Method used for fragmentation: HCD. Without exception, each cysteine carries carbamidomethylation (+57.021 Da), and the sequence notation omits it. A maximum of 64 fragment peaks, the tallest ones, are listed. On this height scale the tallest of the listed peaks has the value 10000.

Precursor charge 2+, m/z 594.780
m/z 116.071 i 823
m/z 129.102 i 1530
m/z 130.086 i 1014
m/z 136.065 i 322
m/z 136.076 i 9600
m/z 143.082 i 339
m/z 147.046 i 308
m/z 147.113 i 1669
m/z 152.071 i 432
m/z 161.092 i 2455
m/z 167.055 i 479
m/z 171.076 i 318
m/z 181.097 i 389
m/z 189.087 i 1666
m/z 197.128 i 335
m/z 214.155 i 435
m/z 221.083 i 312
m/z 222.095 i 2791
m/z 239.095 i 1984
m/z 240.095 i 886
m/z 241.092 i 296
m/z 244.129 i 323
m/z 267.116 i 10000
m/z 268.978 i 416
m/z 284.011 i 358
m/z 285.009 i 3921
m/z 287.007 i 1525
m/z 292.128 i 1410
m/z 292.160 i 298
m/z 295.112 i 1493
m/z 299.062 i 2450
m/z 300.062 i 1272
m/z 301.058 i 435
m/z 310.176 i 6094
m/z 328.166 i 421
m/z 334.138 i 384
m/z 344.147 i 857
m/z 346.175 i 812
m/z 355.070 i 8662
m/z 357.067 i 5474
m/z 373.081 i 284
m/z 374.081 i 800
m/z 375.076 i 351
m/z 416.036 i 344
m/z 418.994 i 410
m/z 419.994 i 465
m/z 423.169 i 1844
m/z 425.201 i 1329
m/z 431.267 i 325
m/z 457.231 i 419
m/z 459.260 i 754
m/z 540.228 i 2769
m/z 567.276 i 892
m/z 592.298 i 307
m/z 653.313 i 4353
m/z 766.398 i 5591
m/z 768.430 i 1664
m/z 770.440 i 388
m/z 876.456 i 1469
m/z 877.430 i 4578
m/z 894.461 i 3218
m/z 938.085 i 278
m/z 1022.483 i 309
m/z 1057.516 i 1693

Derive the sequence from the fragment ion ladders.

The precursor, m/z 594.780 with charge state 2+, has neutral mass 1187.545 Da.

Here is the y series, read from the C-terminus and starting from water plus a proton (19.018):
y1 147.113: +128.095 = K
y2 310.176: +163.063 = Y
y3 425.201: +115.025 = D
y4 540.228: +115.027 = D
y5 653.313: +113.085 = L/I
y6 766.398: +113.085 = L/I
y7 894.461: +128.063 = Q
y8 1057.516: +163.055 = Y
From the last y ion to the intact peptide (MH+): 131.04 = M

b ions read from the N-terminal end; the starting point is a proton (1.007):
b2 295.112: +294.105 = a gap, perhaps F + M(+15.99), or M + Y
b3 423.169: +128.057 = Q

For the matched peptide, MYQLLDDYK, the calculated mass is 1187.553 Da. Caveat: nothing in these steps tells L from I.

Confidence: very likely
What each peak is: {"129.102": "y1-H2O", "130.086": "y1-NH3", "136.076": "imm Y", "147.113": "y1", "267.116": "a2", "292.128": "internal YQ", "295.112": "b2", "310.176": "y2", "344.147": "internal LDD", "423.169": "b3", "425.201": "y3", "457.231": "internal LLDD", "540.228": "y4", "653.313": "y5", "766.398": "y6", "876.456": "y7-H2O", "877.430": "y7-NH3", "894.461": "y7", "1057.516": "y8"}